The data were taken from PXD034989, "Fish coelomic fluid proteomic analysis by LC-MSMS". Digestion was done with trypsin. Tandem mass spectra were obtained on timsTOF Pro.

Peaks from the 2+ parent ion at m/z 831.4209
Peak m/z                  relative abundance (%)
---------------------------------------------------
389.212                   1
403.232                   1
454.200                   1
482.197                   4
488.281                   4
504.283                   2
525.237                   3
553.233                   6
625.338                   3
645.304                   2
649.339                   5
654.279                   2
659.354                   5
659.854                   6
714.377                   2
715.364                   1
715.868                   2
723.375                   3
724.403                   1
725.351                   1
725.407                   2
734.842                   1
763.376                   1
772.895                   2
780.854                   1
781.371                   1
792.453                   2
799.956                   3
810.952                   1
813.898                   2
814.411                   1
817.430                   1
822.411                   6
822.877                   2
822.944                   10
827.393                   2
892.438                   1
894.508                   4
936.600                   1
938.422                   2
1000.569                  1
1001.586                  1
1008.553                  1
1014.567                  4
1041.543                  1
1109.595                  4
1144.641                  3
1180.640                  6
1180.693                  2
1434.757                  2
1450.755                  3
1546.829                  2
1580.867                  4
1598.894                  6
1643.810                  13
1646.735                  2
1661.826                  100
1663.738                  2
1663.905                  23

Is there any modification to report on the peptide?
No, none to report.

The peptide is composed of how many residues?
Its length is 15 residues.

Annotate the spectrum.
  389.212 y3+
  454.200 a4+
  482.197 b4+
  488.281 y4+
  525.237 a5+
  553.233 b5+
  625.338 y5+
  654.279 b6+
  659.354 y12++
  659.854 y12++ M+1
  714.377 y13-H2O++
  723.375 y13++
  724.403 y6+
  822.411 precursor-H2O++
  894.508 y8+
  938.422 b9+
  1008.553 y9+
  1109.595 y10+
  1180.640 y11+
  1661.826 precursor+

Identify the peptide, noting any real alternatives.
* TDQHATNGIVHVVDR | 99%